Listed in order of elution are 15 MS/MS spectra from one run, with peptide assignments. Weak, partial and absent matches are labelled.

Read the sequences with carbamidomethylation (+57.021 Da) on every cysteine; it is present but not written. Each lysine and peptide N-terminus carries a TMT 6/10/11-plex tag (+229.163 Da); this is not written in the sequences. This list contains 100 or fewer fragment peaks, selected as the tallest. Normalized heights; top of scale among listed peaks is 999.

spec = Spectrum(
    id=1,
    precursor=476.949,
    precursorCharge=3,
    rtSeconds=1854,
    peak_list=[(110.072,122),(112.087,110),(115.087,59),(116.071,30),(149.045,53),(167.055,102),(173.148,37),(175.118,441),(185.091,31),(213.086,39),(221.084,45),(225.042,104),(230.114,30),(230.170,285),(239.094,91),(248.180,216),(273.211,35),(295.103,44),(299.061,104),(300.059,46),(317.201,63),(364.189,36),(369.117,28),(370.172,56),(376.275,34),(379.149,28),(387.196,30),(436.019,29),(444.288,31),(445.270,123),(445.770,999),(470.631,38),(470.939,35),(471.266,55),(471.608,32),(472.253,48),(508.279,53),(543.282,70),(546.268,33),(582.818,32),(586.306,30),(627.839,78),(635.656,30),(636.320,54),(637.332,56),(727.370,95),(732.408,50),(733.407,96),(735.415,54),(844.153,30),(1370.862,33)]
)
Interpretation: no peptide assigned
Observed mass: 1427.825 Da

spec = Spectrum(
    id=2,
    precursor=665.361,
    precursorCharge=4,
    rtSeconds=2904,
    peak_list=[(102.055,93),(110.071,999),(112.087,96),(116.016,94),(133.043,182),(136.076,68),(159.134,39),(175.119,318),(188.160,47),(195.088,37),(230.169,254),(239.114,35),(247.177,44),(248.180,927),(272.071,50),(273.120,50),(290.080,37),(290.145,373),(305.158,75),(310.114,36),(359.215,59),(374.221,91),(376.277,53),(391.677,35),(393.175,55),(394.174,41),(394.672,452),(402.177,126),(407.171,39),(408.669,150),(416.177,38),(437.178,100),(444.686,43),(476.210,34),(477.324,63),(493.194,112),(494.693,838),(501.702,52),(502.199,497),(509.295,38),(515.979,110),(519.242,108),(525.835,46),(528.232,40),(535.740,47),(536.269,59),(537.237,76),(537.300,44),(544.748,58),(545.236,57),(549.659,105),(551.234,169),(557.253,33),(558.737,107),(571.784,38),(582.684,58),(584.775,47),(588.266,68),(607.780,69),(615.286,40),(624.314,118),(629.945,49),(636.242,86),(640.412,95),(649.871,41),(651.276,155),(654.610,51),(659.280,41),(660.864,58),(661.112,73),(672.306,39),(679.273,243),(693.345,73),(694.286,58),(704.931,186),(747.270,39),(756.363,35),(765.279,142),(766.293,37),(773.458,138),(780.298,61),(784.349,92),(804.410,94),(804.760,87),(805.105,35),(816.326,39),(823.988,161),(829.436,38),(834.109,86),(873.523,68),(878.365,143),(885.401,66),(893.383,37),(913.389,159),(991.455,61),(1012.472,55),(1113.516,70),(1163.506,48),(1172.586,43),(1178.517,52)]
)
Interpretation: no reliable match
Observed mass: 2657.415 Da

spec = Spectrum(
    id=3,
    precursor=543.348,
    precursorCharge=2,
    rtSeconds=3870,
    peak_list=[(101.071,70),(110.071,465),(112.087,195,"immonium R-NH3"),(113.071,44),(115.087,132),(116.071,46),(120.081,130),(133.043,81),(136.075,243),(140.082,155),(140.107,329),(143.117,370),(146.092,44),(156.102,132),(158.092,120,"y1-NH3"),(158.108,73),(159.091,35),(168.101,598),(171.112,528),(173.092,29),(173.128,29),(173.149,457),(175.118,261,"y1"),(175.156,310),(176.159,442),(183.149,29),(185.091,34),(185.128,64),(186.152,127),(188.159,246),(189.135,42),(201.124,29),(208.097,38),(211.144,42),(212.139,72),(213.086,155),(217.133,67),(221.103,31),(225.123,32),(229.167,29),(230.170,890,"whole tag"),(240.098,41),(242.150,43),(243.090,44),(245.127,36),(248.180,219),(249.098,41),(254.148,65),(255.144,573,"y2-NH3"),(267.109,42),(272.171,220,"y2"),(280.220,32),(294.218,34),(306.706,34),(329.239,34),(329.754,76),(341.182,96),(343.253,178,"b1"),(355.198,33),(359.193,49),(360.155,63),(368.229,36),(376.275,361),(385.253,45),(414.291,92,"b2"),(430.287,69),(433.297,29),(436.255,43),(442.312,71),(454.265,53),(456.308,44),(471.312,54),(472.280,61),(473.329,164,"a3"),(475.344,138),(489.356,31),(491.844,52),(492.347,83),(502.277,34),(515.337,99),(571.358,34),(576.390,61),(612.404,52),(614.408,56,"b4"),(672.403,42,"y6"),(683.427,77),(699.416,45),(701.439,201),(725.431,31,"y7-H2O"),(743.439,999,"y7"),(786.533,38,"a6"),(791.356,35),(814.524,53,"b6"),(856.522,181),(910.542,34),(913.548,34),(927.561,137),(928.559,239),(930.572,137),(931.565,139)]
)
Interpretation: LASLLSPR [50%]; VTIASLPR [10%]
Observed mass: 1084.681 Da

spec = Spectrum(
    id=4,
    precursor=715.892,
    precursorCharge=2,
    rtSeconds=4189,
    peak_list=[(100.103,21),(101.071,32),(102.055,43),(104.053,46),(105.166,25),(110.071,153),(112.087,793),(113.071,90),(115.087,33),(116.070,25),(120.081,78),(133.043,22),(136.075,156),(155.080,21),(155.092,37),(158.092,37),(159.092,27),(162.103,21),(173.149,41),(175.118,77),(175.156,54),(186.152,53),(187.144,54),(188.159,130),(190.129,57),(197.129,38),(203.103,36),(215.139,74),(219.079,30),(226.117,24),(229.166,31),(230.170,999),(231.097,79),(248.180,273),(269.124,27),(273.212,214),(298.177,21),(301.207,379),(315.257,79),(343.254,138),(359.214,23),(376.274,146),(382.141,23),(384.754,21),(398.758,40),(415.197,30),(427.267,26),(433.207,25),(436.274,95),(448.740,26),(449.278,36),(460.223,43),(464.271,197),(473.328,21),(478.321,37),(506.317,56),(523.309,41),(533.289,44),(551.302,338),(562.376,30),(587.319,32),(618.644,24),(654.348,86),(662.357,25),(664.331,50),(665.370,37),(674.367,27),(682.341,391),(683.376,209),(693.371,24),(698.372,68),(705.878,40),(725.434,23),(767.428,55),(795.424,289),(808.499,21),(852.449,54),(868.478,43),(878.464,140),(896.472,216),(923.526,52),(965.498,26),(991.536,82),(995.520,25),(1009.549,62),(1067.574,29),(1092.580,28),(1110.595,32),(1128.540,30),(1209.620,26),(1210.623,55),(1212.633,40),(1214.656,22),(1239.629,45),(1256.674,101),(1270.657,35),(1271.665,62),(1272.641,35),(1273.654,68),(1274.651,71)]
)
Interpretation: unassigned
Observed mass: 1429.769 Da

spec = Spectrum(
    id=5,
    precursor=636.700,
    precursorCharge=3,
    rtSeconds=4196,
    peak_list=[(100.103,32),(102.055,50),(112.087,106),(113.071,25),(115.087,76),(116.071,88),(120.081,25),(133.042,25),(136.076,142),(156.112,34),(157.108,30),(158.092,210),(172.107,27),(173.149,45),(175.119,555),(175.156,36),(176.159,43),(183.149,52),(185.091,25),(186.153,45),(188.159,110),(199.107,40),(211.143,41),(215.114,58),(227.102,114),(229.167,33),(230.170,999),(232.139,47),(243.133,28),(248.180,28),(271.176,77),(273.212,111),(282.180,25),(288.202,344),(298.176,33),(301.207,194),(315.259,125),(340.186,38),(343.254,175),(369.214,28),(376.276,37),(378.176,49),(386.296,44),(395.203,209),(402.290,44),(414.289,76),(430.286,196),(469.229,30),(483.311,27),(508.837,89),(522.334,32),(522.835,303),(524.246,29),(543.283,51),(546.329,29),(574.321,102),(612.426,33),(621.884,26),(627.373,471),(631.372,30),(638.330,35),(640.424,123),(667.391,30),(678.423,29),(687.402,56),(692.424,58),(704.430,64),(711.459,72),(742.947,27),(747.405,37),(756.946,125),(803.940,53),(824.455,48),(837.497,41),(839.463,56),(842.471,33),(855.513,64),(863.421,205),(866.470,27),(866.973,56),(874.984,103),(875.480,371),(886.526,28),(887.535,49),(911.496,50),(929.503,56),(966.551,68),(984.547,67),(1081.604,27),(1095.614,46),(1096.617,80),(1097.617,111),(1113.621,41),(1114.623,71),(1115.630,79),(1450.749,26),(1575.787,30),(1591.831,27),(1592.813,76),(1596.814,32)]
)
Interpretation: unknown
Observed mass: 1907.078 Da

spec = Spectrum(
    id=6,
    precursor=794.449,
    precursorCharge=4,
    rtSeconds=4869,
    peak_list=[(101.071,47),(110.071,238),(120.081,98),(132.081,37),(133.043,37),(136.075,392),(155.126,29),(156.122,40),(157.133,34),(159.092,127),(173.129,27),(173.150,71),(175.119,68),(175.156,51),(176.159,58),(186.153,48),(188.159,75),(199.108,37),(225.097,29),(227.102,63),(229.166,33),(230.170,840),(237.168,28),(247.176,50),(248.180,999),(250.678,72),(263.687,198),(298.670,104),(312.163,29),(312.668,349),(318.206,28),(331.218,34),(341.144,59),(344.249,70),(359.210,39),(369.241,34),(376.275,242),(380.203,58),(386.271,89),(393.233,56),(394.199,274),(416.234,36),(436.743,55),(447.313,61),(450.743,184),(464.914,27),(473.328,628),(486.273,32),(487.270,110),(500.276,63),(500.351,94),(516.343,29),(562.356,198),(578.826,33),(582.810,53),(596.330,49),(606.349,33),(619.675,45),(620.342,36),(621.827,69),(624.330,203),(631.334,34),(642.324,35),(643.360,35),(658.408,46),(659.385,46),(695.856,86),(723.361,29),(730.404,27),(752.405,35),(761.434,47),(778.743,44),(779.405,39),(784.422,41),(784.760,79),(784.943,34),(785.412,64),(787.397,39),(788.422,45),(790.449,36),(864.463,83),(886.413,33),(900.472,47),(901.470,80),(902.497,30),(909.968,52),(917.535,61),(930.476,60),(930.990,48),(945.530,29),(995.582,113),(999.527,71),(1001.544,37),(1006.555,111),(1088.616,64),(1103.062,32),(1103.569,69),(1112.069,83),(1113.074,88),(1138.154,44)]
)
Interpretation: no peptide assigned
Observed mass: 3173.767 Da

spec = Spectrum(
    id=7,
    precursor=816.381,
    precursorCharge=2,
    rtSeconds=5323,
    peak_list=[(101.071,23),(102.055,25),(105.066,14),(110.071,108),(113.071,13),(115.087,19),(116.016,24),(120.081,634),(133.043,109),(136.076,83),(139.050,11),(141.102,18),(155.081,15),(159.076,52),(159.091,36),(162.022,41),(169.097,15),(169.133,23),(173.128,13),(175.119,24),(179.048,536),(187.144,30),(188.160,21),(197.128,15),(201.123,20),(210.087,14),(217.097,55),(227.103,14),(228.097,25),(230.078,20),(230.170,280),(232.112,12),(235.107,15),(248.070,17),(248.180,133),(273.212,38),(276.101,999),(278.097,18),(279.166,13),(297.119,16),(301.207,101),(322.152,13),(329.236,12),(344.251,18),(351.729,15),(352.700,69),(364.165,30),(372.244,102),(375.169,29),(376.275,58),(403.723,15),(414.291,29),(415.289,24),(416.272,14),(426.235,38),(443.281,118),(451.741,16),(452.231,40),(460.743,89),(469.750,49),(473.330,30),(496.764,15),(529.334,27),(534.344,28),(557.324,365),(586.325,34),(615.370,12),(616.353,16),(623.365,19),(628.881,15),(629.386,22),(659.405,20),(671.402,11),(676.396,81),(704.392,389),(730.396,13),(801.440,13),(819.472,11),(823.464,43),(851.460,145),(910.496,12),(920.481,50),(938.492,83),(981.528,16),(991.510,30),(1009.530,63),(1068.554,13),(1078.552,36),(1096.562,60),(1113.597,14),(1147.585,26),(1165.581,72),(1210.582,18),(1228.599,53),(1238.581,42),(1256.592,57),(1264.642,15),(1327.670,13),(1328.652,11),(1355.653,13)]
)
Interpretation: no peptide assigned
Observed mass: 1630.747 Da

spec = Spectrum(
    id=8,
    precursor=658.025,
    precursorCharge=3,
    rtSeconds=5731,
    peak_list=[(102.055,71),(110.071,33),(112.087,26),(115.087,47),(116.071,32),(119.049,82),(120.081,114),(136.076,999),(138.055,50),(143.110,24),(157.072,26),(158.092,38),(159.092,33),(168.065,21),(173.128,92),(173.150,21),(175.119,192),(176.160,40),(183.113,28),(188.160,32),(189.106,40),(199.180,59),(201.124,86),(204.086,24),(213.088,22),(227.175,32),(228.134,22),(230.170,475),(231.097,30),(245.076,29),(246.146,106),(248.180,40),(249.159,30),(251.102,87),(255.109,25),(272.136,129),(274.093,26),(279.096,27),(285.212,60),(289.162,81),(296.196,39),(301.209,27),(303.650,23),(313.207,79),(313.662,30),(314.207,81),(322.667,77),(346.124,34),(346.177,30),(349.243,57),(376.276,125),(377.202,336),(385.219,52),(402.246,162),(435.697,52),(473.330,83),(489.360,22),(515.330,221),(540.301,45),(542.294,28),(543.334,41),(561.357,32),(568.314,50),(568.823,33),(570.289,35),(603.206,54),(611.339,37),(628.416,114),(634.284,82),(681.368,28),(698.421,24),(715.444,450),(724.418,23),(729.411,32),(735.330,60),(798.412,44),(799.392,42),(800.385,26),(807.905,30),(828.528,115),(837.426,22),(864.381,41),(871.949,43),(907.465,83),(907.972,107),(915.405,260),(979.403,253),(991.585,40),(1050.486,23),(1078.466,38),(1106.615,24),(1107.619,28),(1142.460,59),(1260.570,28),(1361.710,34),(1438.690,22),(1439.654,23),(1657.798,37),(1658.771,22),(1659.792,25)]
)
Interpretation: unidentified
Observed mass: 1971.053 Da
Seems to contain ions of: M[Oxidation]PCTEDYLSLILNR (3+), giving y1 175.119, y2 289.162, y3 402.246, y4 515.330, y5 628.416, b3 634.284, y6 715.444, y7 828.528, b5 864.381, b6 979.403, y9 1106.615

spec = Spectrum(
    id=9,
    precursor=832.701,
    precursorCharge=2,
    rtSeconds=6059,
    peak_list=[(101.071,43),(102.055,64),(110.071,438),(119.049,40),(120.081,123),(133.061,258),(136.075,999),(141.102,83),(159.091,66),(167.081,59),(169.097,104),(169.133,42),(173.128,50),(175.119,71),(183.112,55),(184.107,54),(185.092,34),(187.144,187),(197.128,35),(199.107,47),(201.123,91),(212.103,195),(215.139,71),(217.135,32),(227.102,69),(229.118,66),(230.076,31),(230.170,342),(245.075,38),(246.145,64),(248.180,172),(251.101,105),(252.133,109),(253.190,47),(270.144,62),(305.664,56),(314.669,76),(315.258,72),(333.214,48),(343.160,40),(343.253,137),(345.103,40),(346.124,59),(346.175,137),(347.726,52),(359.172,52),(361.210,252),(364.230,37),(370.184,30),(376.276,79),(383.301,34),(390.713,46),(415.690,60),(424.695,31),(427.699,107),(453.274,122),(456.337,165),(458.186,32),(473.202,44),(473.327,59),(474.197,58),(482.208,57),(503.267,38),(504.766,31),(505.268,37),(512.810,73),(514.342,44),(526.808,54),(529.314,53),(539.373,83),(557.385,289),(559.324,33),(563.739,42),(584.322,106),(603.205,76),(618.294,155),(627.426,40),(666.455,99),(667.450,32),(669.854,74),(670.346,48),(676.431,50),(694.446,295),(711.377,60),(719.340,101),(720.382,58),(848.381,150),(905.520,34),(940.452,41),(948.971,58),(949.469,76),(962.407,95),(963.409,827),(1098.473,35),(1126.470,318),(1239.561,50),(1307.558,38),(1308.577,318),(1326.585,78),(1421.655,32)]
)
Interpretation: no peptide assigned
Observed mass: 1663.387 Da

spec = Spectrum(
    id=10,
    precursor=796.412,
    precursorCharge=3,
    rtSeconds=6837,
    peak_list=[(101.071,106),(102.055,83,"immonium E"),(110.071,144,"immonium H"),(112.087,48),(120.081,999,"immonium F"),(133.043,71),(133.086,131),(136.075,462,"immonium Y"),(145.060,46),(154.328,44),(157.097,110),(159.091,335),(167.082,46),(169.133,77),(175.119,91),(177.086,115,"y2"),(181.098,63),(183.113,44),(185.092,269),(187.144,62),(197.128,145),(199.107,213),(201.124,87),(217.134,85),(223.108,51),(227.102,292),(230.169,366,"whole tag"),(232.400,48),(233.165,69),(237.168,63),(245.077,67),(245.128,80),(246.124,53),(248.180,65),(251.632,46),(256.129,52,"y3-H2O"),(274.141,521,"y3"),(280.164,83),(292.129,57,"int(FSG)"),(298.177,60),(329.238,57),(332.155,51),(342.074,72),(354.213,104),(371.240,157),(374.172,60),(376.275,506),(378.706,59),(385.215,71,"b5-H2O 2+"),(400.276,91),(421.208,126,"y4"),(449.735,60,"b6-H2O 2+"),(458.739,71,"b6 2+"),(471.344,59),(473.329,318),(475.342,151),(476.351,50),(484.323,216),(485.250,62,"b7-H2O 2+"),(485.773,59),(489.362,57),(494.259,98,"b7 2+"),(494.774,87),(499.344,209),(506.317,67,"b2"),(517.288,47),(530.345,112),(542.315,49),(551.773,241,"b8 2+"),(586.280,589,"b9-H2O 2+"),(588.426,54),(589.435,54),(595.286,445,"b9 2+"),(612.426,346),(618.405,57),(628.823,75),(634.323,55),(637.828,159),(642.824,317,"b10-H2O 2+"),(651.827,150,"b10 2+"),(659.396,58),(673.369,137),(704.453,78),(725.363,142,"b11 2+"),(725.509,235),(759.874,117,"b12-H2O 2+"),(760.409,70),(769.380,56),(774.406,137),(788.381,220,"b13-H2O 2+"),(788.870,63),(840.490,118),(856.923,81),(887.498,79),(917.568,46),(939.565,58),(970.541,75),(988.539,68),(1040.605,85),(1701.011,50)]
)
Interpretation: IYHGSEADSIFSGFLIFPSA [90%]
Mods: only the fixed ones; Theoretical neutral mass: 2386.2048 Da; Explained intensity: 41%; Observed mass: 2386.214 Da
Further peaks fit a co-eluting peptide: VTNETLTLTFTVLQDIPVR (3+), giving y1 175.119, y3 371.240, y4 484.323, b4 673.369, y7 840.490, b6 887.498, y8 939.565, y9 1040.605

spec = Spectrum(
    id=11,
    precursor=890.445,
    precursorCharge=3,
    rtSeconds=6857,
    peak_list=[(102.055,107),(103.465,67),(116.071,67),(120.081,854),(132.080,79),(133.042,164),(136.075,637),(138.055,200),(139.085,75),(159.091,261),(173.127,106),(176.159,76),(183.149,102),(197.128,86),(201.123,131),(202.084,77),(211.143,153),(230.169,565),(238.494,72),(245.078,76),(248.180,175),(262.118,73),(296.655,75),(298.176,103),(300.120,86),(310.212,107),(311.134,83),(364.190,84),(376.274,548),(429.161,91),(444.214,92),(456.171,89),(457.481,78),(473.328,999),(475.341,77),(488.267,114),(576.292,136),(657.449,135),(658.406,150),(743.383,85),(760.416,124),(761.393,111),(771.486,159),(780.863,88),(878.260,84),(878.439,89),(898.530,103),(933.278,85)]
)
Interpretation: unknown
Observed mass: 2668.313 Da

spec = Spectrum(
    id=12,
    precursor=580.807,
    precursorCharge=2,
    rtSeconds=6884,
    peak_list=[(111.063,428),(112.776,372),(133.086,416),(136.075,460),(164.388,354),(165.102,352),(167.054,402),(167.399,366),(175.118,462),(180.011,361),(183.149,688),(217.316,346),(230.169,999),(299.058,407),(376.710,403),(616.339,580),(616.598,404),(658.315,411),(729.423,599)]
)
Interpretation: unknown
Observed mass: 1159.599 Da

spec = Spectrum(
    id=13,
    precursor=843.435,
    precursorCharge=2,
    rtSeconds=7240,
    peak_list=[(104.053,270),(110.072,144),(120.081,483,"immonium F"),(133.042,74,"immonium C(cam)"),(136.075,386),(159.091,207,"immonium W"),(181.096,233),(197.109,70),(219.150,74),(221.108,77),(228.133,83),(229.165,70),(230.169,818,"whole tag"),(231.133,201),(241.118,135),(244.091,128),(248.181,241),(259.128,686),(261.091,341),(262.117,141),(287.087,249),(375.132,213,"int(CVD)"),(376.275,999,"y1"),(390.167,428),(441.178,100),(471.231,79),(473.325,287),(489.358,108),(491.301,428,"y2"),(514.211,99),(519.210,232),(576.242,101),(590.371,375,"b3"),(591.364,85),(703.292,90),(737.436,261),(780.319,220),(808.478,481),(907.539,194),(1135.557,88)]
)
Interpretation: RGFCWCVDK [30%]
Observed mass: 1684.855 Da

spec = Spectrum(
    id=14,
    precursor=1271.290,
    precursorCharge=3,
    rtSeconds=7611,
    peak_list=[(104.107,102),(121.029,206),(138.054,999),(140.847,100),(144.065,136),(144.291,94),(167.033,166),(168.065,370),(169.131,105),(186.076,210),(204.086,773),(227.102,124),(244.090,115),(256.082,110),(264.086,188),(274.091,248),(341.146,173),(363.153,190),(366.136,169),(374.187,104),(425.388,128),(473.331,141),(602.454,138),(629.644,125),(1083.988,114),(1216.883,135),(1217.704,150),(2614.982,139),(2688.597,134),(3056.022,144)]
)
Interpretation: unidentified
Observed mass: 3810.848 Da

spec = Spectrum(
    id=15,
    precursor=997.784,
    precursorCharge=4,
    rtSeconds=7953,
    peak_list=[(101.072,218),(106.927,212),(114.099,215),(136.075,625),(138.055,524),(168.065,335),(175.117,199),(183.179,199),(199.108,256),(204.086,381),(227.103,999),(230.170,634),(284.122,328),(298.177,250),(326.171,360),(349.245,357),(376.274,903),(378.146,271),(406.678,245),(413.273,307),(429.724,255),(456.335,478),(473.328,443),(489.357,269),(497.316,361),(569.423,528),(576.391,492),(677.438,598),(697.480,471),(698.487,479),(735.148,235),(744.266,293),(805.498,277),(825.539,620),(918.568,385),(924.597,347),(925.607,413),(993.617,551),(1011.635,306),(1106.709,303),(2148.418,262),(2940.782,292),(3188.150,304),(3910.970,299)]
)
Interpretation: unassigned
Observed mass: 3987.107 Da

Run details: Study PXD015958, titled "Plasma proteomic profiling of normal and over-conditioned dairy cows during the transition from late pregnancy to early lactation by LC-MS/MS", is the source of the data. Derived from Bos taurus. The study asks how the plasma proteome of dairy cows changes during the transition from late pregnancy to early lactation, and whether it differs between over-conditioned (high body condition score) and normal cows. Plasma from 5 cows per group at days -49, +7 and +21 relative to calving was measured by TMT 10plex quantitative proteomics, with a pooled internal standard in each plex. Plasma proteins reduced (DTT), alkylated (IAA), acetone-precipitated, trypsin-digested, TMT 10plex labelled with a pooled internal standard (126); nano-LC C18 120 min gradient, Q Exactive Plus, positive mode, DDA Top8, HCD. Sample conditions: strain: Holstein; material: blood plasma. Digest: trypsin. Spectra from Q Exactive Plus.